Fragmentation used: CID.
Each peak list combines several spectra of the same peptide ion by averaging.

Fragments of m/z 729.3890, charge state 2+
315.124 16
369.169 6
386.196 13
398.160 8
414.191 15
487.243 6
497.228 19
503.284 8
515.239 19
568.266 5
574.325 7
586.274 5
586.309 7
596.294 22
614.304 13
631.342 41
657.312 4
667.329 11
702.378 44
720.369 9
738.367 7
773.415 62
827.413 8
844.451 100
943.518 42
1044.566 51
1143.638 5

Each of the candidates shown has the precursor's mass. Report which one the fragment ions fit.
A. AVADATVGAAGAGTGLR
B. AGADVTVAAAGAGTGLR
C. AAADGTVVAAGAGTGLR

B: AGADVTVAAAGAGTGLR. Ion types: b and y; matched: 6 for A, 14 for B and 7 for C.

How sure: 99%
Peak annotations: 315.12 b4, 386.20 a5, 414.19 b5, 487.24 a6, 497.23 b6-H2O, 503.28 y5, 515.24 b6, 574.33 y6, 586.31 a7, 596.29 b7-H2O, 614.30 b7, 631.34 y7, 667.33 b8-H2O, 702.38 y8, 720.37 prec-H2O++, 738.37 b9-H2O, 773.42 y9, 827.41 b10, 844.45 y10, 943.52 y11, 1044.57 y12, 1143.64 y13